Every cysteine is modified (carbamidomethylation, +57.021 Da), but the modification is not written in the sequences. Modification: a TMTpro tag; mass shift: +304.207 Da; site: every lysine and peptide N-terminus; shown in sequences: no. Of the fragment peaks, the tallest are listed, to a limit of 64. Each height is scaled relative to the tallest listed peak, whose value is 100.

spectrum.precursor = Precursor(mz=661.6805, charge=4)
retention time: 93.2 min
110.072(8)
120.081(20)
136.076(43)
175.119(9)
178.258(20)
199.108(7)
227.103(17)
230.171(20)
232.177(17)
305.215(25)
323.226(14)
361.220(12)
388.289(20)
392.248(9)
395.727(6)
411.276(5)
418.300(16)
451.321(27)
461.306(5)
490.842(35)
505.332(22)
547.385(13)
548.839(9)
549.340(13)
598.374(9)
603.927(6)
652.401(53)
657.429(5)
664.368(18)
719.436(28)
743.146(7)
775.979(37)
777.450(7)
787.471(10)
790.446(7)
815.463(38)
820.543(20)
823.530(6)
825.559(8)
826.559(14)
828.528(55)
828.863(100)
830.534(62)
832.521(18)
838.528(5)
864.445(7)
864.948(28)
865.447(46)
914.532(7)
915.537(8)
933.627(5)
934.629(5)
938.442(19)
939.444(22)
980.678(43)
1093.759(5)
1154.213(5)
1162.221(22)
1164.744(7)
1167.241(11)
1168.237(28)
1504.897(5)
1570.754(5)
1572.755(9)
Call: LMDKVELLLPKK
Assignment confidence: 99%
Modified residues: only the fixed ones
Calculated mass: 2642.6915 Da
Error: +0.5 ppm
Explained intensity: 26%
Cleavages seen: 9 of 11
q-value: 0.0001
Source protein: Mitochondrial pyruvate carrier 2 (Mpc2, Q9D023)
Species: Mus musculus
Precursor neutral mass: 2642.693 Da
Residues whose order the peaks leave open: E6-L7, P10-K11
Identified fragments:
* 305.215 = tag ion
* 418.300 = b1
* 451.321 = y1
* 490.842 = y3 2+
* 547.385 = y4 2+
* 548.839 = b4 2+
* 549.340 = b2
* 598.374 = b5 2+
* 603.927 = y5 2+
* 657.429 = parent-NH3 4+
* 664.368 = b3
* 719.436 = b7 2+
* 775.979 = b8 2+
* 832.521 = b9 2+
* 980.678 = y3
* 1093.759 = y4
Apparently also in the isolation window: SIFYVPEMKPSMFDVSR (4+, m/z 661.11): y1 175.119, y3 361.220, b2 505.332, b3 652.401, b4 815.463, b5 914.532, y8 938.442

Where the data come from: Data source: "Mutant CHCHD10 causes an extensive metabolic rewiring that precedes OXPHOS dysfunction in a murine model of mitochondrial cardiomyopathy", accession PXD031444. The specimen is from Mus musculus. Sample details: material: heart. Protein cleavage by trypsin. These are HCD spectra acquired on Orbitrap Fusion Lumos.